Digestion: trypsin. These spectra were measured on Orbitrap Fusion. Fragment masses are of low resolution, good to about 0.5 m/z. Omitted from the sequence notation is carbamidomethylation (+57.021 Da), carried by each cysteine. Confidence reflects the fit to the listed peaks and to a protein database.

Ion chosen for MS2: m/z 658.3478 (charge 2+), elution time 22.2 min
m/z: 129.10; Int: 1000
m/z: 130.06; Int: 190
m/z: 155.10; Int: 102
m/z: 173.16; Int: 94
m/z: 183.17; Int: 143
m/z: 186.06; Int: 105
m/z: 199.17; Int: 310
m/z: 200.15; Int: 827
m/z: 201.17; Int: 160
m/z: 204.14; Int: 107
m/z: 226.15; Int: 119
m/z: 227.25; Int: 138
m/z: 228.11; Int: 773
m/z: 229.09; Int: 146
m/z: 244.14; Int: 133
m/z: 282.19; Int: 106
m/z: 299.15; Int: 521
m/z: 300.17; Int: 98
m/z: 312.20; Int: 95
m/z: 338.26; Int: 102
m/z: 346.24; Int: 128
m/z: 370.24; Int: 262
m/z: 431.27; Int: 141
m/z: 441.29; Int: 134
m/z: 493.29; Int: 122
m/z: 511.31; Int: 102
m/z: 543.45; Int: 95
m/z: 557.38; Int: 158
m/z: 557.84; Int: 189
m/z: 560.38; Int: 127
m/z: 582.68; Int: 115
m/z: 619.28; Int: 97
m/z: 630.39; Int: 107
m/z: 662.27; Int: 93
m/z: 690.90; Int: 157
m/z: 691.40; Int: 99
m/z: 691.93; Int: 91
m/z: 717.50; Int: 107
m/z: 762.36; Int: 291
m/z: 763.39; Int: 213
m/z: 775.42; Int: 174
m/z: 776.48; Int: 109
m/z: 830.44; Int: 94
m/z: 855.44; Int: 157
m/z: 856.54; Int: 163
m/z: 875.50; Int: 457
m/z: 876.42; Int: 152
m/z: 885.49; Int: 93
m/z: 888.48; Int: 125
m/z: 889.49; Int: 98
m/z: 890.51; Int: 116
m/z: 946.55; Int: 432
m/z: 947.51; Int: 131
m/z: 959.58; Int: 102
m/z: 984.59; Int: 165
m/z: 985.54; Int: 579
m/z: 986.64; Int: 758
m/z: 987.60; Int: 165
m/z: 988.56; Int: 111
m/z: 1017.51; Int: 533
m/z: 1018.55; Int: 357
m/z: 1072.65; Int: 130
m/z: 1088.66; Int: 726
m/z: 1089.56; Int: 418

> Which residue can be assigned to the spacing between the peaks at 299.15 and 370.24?
Delta = 71.09; match: alanine (A) (residue mass 71.04).

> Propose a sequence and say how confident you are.
NLAAAISDENIGK [99%]

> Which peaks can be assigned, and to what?
129.10 [y1-18], 186.06 [y2-18], 200.15 [a2], 204.14 [y2], 228.11 [b2], 282.19 [b3-17], 299.15 [b3], 338.26 [y6^2+], 370.24 [b4], 431.27 [y4], 441.29 [b5], 560.38 [y5], 762.36 [y7], 875.50 [y8], 876.42 [y8 isotope], 885.49 [b9], 946.55 [y9], 947.51 [y9 isotope], 1017.51 [y10], 1018.55 [y10 isotope], 1088.66 [y11], 1089.56 [y11 isotope]

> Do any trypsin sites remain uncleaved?
None.

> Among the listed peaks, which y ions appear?
y2, y4, y5, y6, y7, y8, y9, y10 and y11.